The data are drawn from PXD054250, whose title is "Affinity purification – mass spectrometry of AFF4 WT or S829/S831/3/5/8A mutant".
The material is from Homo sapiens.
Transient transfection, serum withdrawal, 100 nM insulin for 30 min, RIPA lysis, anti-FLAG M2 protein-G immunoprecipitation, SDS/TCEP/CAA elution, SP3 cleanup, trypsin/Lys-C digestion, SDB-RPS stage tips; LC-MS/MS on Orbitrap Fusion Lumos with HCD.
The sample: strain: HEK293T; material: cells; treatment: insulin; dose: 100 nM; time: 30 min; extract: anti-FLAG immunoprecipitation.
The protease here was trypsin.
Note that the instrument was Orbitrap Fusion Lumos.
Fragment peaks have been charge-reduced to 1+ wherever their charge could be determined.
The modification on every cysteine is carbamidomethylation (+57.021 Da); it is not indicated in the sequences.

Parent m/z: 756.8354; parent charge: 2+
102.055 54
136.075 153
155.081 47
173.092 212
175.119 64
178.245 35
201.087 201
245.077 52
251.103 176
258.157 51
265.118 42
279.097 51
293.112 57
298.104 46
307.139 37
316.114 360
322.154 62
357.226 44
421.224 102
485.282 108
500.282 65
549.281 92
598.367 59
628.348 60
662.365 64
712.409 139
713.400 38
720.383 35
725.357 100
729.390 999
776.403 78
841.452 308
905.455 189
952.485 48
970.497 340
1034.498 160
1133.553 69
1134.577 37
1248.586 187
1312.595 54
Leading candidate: AEDYEENLQVM[Oxidation]R (0.99)
Monoisotopic mass: 1511.6562 Da
Mass error: +0.0 ppm
Explained intensity: 63%
Protein's organism: Homo sapiens
Observed mass: 1511.656 Da
Stretches of unproven order: A1-E2
Peaks accounted for:
* 102.055 = imm E
* 136.075 = imm Y
* 173.092 = a(2)
* 175.119 = y(1)
* 201.087 = b(2)
* 258.157 = y(2)-CH4SO
* 298.104 = b(3)-H2O
* 316.114 = b(3)
* 322.154 = y(2)
* 357.226 = y(3)-CH4SO
* 421.224 = y(3)
* 485.282 = y(4)-CH4SO
* 549.281 = y(4)
* 598.367 = y(5)-CH4SO
* 662.365 = y(5)
* 712.409 = y(6)-CH4SO
* 776.403 = y(6)
* 841.452 = y(7)-CH4SO
* 905.455 = y(7)
* 970.497 = y(8)-CH4SO
* 1034.498 = y(8)
* 1133.553 = y(9)-CH4SO
* 1248.586 = y(10)-CH4SO
* 1312.595 = y(10)